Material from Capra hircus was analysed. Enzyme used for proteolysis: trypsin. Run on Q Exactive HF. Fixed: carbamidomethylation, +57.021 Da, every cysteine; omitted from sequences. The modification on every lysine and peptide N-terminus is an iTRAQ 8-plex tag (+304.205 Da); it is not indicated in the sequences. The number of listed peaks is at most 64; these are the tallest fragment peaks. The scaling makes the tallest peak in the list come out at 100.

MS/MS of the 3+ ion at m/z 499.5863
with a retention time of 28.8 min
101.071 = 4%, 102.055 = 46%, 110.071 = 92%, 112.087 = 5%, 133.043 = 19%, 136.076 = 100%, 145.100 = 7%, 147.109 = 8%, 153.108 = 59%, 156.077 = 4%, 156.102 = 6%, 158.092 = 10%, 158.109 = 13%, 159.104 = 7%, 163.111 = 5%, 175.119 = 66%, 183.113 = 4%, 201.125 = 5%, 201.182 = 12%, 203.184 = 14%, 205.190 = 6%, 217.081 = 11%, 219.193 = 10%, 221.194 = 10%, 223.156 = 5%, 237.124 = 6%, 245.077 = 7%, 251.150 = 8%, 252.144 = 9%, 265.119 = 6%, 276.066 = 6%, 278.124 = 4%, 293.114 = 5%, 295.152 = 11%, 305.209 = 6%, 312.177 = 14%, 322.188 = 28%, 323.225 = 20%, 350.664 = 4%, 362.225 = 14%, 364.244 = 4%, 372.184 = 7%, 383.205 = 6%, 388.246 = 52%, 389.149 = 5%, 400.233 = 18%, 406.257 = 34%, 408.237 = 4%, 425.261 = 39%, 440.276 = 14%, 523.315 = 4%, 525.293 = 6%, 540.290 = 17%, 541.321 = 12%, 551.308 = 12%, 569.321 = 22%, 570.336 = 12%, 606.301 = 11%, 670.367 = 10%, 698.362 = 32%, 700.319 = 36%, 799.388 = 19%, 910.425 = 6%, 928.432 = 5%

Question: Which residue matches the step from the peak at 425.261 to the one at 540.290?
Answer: The spacing of 115.029 matches aspartate (D), whose residue mass is 115.027.

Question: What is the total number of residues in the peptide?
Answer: Residues: 9.

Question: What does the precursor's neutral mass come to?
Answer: The m/z less the proton mass (1.00728), all multiplied by 3, is 1495.737 Da.

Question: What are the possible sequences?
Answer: TYEVCDLHR (0.99)

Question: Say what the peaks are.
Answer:
- immonium Y, 136.076
- immonium H, 110.071
- y1, 175.119
- immonium E, 102.055
- y3, 425.261
- y5, 700.319
- b1, 406.257
- b3, 698.362
- b2, 569.321
- y6, 799.388
- immonium C(cam), 133.043
- y4, 540.290
- y2, 312.177
- b2-H2O, 551.308
- a2, 541.321
- y2-NH3, 295.152
- y1-NH3, 158.092
- a3, 670.367
- internal LH, 251.150
- y7-H2O, 910.425
- internal CD, 276.066
- internal YE-CO, 265.119
- internal LH-CO, 223.156
- immonium R-NH3, 112.087
- internal EVC, 389.149
- y7, 928.432
- internal YE, 293.114
- y3-NH3, 408.237
- y5++, 350.664

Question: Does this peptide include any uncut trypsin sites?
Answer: It has none.

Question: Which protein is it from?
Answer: Ephrin type-B receptor 4 (A0A8C2XZ88), residues 76 to 84 (shared; other genes: 2).

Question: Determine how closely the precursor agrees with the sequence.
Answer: Compared with the calculated m/z (499.5871), the error amounts to -1.7 ppm.

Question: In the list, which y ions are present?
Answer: y1, y2, y3, y4, y5, y6 and y7.